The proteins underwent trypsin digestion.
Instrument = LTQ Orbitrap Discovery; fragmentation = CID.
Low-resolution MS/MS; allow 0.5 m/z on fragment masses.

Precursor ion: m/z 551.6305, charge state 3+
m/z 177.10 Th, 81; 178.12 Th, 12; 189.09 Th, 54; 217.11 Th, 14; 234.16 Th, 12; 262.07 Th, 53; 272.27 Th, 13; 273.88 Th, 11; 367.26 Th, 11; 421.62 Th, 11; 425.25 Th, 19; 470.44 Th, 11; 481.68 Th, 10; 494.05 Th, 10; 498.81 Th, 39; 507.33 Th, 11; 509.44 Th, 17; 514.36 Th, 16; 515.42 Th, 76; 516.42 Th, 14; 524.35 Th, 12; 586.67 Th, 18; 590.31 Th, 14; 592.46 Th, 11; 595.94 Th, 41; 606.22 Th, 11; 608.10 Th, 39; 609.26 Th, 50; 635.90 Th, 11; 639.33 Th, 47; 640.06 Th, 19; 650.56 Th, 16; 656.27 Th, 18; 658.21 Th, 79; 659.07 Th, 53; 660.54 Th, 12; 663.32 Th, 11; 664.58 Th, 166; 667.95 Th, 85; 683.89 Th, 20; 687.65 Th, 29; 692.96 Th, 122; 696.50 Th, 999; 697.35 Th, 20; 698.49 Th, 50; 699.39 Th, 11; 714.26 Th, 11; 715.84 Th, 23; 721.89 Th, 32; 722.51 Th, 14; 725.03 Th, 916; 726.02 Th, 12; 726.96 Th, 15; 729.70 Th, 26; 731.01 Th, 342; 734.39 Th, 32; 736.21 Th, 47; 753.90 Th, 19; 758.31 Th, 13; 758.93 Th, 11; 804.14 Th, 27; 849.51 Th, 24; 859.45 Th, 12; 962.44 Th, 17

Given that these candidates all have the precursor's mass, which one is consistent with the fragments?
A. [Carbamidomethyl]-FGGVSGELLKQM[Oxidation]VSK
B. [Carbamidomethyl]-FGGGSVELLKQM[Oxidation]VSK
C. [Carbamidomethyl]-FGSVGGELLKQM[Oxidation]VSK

B fits best.

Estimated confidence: high
Identified fragments: a1 (177.10), b2 (262.07), y10++ (595.94), y5 (608.10), y11++ (639.33), y12++ (667.95), y13++ (696.50), y14-H2O++ (715.84), y14++ (725.03), y6 (736.21), b8 (804.14), y7 (849.51)